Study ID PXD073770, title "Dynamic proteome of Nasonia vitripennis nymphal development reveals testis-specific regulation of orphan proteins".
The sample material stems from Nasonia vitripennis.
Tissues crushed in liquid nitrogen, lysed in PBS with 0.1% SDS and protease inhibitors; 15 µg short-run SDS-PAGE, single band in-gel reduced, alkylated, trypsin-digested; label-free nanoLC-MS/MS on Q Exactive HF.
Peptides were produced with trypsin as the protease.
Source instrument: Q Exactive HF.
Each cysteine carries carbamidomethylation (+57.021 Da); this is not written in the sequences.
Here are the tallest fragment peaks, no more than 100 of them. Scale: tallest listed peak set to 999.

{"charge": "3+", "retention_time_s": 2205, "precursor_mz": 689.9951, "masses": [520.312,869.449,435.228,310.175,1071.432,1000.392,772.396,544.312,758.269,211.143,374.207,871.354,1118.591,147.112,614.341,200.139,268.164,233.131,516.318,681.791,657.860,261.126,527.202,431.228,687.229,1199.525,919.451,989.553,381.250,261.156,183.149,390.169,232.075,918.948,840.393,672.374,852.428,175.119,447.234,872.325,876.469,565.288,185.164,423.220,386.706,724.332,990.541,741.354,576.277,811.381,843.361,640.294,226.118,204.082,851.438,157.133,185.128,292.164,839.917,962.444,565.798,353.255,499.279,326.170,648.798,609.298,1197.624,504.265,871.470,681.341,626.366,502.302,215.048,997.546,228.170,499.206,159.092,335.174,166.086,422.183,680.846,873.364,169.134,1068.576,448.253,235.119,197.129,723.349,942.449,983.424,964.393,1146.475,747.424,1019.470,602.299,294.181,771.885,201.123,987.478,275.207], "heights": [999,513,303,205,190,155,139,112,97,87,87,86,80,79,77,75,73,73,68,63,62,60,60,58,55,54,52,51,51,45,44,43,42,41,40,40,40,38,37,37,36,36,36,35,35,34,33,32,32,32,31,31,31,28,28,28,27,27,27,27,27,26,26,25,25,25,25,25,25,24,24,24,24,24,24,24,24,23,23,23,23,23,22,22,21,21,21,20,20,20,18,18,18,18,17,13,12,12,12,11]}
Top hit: ACSAHCAIEAKPPVEWNK, probability 99%
Formula: C89H138N26O27S2; Precursor mass error: -1.5 ppm; Intensity explained: 42%; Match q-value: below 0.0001; Measured neutral mass: 2066.963 Da
Peak identities:
ion	m/z
y7	869.449
y7^2+	435.228
b10	1071.432
b9	1000.392
y6	772.396
b7	758.269
b8	871.354
y1	147.112
b5	527.202
b6	687.229
b11	1199.525
y16^2+ M+1	919.451
y2	261.156
b2	232.075
y16^2+	918.948
y7-NH3	852.428
y3	447.234
int. PPVE	423.220
y6^2+	386.706
y4	576.277
b15^2+	811.381
a8	843.361
a2	204.082
y7-H2O	851.438
y14^2+	839.917
y8^2+	499.279
int. PVE	326.170
b12^2+	648.798
int. PPVEW	609.298
y10	1197.624
y8	997.546
a5	499.206
immonium W	159.092
y9	1068.576
int. PPVEWN	723.349
int. PPV	294.181
Further peaks fit a co-eluting peptide: M[Oxidation]LELEEETIKK, charge 2, m/z 689.86; its peaks: b2 261.126, y2 275.207, b3 390.169, y6 747.424, y7 876.469, y8 989.553, y9 1118.591